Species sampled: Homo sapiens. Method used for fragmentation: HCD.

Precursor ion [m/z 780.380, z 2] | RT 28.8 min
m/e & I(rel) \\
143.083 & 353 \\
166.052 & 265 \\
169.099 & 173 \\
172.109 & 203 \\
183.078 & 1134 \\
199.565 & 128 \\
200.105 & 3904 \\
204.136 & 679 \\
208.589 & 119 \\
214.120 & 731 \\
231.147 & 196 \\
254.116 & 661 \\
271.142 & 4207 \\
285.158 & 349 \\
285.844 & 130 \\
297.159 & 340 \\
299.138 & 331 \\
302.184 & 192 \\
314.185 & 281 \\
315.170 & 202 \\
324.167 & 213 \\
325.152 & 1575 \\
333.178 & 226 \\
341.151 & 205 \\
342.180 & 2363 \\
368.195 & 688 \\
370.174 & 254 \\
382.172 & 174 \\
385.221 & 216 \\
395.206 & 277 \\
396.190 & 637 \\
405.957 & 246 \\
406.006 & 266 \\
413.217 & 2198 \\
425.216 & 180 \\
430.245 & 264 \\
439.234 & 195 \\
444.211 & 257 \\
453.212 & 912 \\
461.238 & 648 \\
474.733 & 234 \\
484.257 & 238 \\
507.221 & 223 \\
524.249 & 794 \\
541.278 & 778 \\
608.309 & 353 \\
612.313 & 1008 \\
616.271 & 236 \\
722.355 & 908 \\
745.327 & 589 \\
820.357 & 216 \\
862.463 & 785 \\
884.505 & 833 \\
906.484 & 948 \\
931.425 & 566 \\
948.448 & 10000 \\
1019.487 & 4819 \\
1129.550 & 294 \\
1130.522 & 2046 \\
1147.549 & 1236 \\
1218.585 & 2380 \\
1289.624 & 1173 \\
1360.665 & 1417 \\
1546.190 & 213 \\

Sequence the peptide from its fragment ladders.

The precursor ion (m/z 780.380, charge 2+) has a neutral mass of 1558.745 Da.

From the C-terminus, the y series, with water plus one proton (19.018) as its origin:
y2 204.136: +185.118 = possibly G + K (order not shown)
y3 333.178: +129.042 = E
y4 461.238: +128.060 = Q
y5 608.309: +147.071 = F
y6 722.355: +114.046 = N
y8 948.448: +226.093 = possibly E + P (order not shown)
y9 1019.487: +71.039 = A
y10 1147.549: +128.062 = Q
y11 1218.585: +71.036 = A
y12 1289.624: +71.039 = A
y13 1360.665: +71.041 = A
Going from the last y ion to the whole peptide (MH+): 199.09 = possibly A + Q (order not shown)

Reading the b ions from the N-terminus, with a proton (1.007) as the start:
b2 200.105: +199.098 = possibly A + Q (order not shown)
b3 271.142: +71.037 = A
b4 342.180: +71.038 = A
b5 413.217: +71.037 = A
b6 541.278: +128.061 = Q
b7 612.313: +71.035 = A

That gives <gap 199.098>AAAQA<gap 226.093>NFQE<gap 185.118>; these steps do not settle the rest.

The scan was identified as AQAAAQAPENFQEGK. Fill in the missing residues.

199.098: AQ, 199.096 by calculation
226.093: PE, 226.095 by calculation
185.118: GK, 185.116 by calculation
Whole peptide: calculated 1558.738 Da, measured 1558.745.

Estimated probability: 0.99
Peak identities: 948.448: y(8), 1019.487: y(9), 271.142: b(3), 200.105: b(2), 1218.585: y(11), 342.180: b(4), 413.217: b(5), 1130.522: y(10)-17, 325.152: b(4)-17, 1360.665: y(13), 1147.549: y(10), 1289.624: y(12), 183.078: b(2)-17, 612.313: b(7), 722.355: y(6), 524.249: b(6)-17, 541.278: b(6), 214.120: AAA internal, 368.195: AQAP internal, 204.136: y(2), 254.116: b(3)-17, 461.238: y(4), 396.190: b(5)-17, 931.425: y(8)-17, 608.309: y(5), 143.083: AA internal, 297.159: QAP internal, 1129.550: y(10)-18, 314.185: a(4), 395.206: b(5)-18, 444.211: y(4)-17, 474.733: y(8)^2, 333.178: y(3), 385.221: a(5), 324.167: b(4)-18, 341.151: PEN internal, 172.109: a(2), 315.170: y(3)-18, 169.099: AP internal